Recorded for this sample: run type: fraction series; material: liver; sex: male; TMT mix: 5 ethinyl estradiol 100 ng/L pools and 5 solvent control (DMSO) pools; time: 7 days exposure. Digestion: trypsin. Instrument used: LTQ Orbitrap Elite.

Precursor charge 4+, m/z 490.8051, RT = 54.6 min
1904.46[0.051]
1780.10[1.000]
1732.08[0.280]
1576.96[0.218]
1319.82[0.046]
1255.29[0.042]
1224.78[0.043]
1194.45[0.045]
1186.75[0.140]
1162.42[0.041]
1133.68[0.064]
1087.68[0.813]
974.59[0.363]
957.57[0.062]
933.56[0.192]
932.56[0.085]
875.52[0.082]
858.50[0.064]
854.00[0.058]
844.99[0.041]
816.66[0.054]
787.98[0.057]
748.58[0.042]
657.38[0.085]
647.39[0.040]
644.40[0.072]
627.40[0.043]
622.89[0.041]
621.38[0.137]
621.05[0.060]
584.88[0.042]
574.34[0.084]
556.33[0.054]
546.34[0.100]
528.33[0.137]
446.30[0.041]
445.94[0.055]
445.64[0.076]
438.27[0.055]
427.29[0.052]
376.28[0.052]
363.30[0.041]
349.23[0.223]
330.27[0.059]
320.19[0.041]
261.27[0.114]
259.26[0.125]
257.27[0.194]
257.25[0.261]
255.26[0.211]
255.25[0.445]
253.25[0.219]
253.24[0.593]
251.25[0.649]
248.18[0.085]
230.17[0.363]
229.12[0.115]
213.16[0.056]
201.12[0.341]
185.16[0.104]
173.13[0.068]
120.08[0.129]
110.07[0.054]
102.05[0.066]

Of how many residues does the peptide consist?
13 residues.

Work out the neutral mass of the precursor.
Multiplying (m/z − 1.00728) by 4 gives a neutral mass of 1959.191 Da.

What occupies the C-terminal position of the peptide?
Arginine, written R.

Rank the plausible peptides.
VESK(tmt)TVIVTK(tmt)NQR [0.99]

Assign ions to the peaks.
1087.68: y7; 230.17: cleaved tag; 974.59: y6; 201.12: a2; 1732.08: y11; 528.33: int SK(tmt)T-H2O; 229.12: b2; 546.34: int SK(tmt)T; 574.34: int ESK(tmt); 875.52: y5; 644.40: y9++; 102.05: immonium E; 858.50: y5-NH3; 957.57: y6-NH3; 621.05: y12+++; 438.27: y5++; 556.33: int ESK(tmt)-H2O; 584.88: y8-H2O++

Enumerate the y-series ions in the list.
y5, y6, y7, y9, y11 and y12.

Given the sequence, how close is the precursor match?
The computed m/z is 490.8043; the error is therefore +1.5 ppm.

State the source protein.
phosphoenolpyruvate carboxykinase (GTP) (A0A3Q2FEZ2), residues 95 to 107.